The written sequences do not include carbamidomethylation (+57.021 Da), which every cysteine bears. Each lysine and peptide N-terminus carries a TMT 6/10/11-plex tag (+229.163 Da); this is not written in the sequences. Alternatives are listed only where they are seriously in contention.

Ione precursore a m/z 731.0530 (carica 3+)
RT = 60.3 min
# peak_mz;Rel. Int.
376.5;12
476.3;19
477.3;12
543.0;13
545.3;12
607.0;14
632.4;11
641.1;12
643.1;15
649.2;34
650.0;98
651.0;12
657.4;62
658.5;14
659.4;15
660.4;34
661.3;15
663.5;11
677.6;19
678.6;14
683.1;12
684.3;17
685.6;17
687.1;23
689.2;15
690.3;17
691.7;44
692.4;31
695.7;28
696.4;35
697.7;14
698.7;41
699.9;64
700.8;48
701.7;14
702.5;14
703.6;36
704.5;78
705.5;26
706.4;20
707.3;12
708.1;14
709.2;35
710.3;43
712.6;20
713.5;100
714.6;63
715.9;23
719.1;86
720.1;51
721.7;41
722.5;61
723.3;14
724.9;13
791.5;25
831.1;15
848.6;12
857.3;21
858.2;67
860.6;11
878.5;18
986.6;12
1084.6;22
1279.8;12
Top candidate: GPEVTSQGVQTSSPACK
How sure: 99%
Modified residues: only the fixed ones
Theoretical neutral mass: 2190.1356 Da
Mass error: +0.7 ppm
Matched intensity: 23%
Bonds covered: 9 of 16
Protein match: Ataxin-2 (ATXN2, Q99700)
Position in protein: 877-893
Organism: Homo sapiens
Observed mass: 2190.137 Da
Order taken from the database: G1-T5, G8-V9, P14-C16
Peak assignments: 713.5 b5; 704.5 y4; 657.4 b11++; 696.4 y11++; 705.5 y4 13C; 791.5 y5; 1084.6 b9; 878.5 y6; 607.0 b10++; 543.0 b9++; 376.5 y1; 860.6 y6-H2O; 632.4 y10++

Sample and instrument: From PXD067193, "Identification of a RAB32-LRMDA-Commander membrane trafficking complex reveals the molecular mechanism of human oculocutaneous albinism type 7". The material is from Homo sapiens. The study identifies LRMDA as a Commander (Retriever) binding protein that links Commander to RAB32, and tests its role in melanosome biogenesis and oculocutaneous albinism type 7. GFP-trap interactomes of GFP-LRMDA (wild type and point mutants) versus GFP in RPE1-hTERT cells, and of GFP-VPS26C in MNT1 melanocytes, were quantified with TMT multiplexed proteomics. Sample details: material: GFP-trap pulldown from cultured cells; treatment: GFP-trap pull-down; method: TMT 10plex, high-pH fractionated, SPS-MS3, Proteome Discoverer result file. Enzyme used for proteolysis: trypsin. MS2 fragmentation method: CID. Fragment m/z values are accurate only to about 0.5.